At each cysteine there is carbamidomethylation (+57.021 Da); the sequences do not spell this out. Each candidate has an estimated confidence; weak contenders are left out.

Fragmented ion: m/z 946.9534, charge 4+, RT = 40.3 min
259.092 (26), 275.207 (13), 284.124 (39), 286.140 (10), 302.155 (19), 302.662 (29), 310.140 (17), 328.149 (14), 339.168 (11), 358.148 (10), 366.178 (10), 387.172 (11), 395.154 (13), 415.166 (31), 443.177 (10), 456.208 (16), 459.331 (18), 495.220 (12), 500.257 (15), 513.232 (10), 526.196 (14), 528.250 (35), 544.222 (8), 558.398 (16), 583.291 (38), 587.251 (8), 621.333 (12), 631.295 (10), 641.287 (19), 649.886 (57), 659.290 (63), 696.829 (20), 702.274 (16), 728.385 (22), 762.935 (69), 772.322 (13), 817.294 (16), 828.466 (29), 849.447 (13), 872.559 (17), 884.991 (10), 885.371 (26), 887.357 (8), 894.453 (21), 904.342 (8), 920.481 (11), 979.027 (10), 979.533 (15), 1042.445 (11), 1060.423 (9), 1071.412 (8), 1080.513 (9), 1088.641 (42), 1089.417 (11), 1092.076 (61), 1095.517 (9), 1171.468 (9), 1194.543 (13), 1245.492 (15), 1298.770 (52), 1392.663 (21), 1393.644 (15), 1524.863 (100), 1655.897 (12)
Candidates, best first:
#1 ANPTEQMDDSVGVEEPEGMLMPEPISESQVVALKK, 99%
PTMs: none
Cleavages seen: 17 of 34
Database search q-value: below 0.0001
Protein's organism: Echinococcus multilocularis
Residues the ladder does not order: A1-E5, D9-S10, V11-G12, V13-E15, P16-E17, G18-M19, P22-E23, P24-I25, S26-E27, S28-V30, A32-L33
Assigned peaks:
ion	m/z
EE internal	259.09
y2	275.21
PEG internal	284.12
GVE internal	286.14
GML internal	302.16
PTE-H2O internal	310.14
PTE internal	328.15
b4-H2O	366.18
PEGM internal	415.17
PTEQ internal	456.21
y4	459.33
b5-H2O	495.22
b5	513.23
PEGML internal	528.25
y5	558.40
PTEQM internal	587.25
b6	641.29
y12++	649.89
PEGMLM internal	659.29
PTEQMD internal	702.27
y20+++	728.39
y14++	762.94
b7	772.32
y15++	828.47
y8	872.56
y16++	884.99
b8	887.36
y18++	979.03
y18++ iso1	979.53
b10-H2O	1071.41
y10	1088.64
b10	1089.42
y20++	1092.08
b11-NH3	1171.47
b12	1245.49
y12	1298.77
y14	1524.86
y15	1655.90

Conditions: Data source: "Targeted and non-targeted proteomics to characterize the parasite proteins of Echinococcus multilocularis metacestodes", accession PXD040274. Biological source: Echinococcus multilocularis. Conditions of this sample: material: metacestode vesicle tissue; method: nanoLC C18, Q Exactive, data-dependent label-free. Cleaved with trypsin. Fragmentation = HCD.